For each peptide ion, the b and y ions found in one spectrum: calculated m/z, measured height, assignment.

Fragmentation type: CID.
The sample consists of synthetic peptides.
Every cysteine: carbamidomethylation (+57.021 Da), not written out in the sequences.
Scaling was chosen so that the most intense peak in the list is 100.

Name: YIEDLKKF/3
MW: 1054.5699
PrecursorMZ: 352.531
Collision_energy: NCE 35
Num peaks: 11
166.09 4 y1
268.18 100 y4^2+
277.15 13 b2
294.18 1 y2
325.70 1 y5^2+
381.71 19 b6^2+
390.22 33 y6^2+
422.28 2 y3
445.75 8 b7^2+
446.76 33 y7^2+
521.22 22 b4

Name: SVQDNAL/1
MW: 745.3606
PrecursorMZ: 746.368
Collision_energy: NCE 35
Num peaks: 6
315.17 3 b3
430.19 6 b4
432.21 2 y4
544.24 19 b5
560.27 27 y5
615.27 100 b6

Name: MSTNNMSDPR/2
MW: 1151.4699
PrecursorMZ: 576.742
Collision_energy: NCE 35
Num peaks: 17
175.12 3 y1
219.08 1 b2
272.17 100 y2
387.20 4 y3
434.17 1 b4
467.71 4 y8^2+
474.23 11 y4
511.22 3 y9^2+
548.21 4 b5
605.27 6 y5
679.25 4 b6
719.31 5 y6
766.29 2 b7
833.36 4 y7
881.31 85 b8
934.40 7 y8
1021.44 4 y9

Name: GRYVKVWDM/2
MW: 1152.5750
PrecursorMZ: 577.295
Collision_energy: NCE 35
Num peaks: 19
214.13 5 b2
265.09 8 y2
302.68 4 b5^2+
352.22 5 b6^2+
377.19 4 b3
445.26 39 b7^2+
451.16 17 y3
470.73 2 y7^2+
476.26 26 b4
502.77 100 b8^2+
548.78 15 y8^2+
550.23 9 y4
604.36 44 b5
678.33 8 y5
703.42 65 b6
777.40 2 y6
889.50 16 b7
940.46 5 y7
1004.53 2 b8

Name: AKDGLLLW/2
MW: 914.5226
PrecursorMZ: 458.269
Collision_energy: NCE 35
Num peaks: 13
200.14 7 b2
205.10 51 y1
315.17 1 b3
318.18 30 y2
356.22 3 b7^2+
372.19 1 b4
431.27 13 y3
485.27 17 b5
544.35 1 y4
598.36 28 b6
711.44 100 b7
716.40 13 y6
844.49 1 y7

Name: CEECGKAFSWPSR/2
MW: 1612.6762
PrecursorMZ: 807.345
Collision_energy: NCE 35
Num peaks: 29
262.15 6 y2
290.08 16 b2
359.20 51 y3
390.20 2 y6^2+
419.12 27 b3
489.76 2 y8^2+
518.27 6 y9^2+
545.28 51 y4
579.15 4 b4
598.29 18 y10^2+
628.25 6 b10^2+
632.32 51 y5
636.18 12 b5
662.81 29 y11^2+
676.77 12 b11^2+
720.29 8 b12^2+
727.33 6 y12^2+
764.27 22 b6
779.38 100 y6
835.31 16 b7
850.42 94 y7
978.52 16 y8
982.38 22 b8
1035.54 43 y9
1069.41 6 b9
1195.57 29 y10
1255.49 31 b10
1324.61 12 y11
1439.57 6 b12

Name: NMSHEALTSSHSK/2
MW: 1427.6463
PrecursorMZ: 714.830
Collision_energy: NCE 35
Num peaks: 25
234.14 6 y2
246.09 6 b2
371.20 6 y3
442.70 3 b8^2+
458.24 11 y4
470.18 11 b4
545.27 23 y5
548.77 46 y10^2+
592.29 100 y11^2+
598.26 9 b11^2+
599.22 46 b5
641.78 43 b12^2+
646.32 60 y6
657.81 20 y12^2+
670.26 34 b6
759.40 40 y7
783.35 37 b7
830.44 74 y8
884.39 14 b8
959.48 74 y9
971.43 6 b9
1058.46 6 b10
1096.54 40 y10
1183.57 31 y11
1195.52 14 b11